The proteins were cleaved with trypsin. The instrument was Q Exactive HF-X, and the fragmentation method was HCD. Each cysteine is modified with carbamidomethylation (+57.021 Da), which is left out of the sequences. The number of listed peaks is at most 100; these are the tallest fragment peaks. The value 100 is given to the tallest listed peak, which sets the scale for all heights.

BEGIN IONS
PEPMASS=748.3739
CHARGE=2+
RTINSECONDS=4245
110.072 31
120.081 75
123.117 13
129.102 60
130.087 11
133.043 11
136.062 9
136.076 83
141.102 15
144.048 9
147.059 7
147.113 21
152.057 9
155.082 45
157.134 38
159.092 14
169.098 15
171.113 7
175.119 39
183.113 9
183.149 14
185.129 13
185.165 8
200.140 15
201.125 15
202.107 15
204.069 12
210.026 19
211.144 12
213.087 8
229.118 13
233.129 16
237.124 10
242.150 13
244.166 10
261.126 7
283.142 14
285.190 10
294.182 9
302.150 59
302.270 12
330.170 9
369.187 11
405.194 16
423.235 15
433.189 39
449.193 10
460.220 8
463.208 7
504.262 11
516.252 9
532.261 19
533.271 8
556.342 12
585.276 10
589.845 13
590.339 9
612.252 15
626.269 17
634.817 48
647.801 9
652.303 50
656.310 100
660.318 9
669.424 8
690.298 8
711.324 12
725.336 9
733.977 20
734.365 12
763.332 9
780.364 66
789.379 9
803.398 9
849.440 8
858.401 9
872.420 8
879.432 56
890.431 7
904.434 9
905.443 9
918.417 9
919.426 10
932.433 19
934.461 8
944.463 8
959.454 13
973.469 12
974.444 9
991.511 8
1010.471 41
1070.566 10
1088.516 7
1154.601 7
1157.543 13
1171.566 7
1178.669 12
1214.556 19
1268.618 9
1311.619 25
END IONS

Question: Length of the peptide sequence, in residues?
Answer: A total of 14 residues.

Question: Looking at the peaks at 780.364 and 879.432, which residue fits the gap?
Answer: A residue mass of 99.068, that of valine (V), matches the observed gap of 99.068.

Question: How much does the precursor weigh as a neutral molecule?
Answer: Using (m/z − 1.00728) × 2, the mass is 1494.733 Da.

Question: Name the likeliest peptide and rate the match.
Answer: AIPGFMVQGGDFTR - 99%

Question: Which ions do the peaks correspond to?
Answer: 120.081 is F immonium; 157.134 is a2+; 175.119 is y1+; 185.129 is b2+; 302.150 is internal PGF; 423.235 is y3+; 433.189 is internal PGFM; 532.261 is internal PGFMV; 647.801 is y12-NH3++; 652.303 is y6+; 656.310 is y12++; 660.318 is internal PGFMVQ; 763.332 is y7-NH3+; 780.364 is y7+; 879.432 is y8+; 1010.471 is y9+; 1157.543 is y10+; 1214.556 is y11+; 1311.619 is y12+

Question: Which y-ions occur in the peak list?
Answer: y1, y3, y6, y7, y8, y9, y10, y11 and y12.

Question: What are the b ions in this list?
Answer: b2.

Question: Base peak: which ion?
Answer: Peak at m/z 656.310, assigned y12++: the last 12 residues (PGFMVQGGDFTR), charge 2+.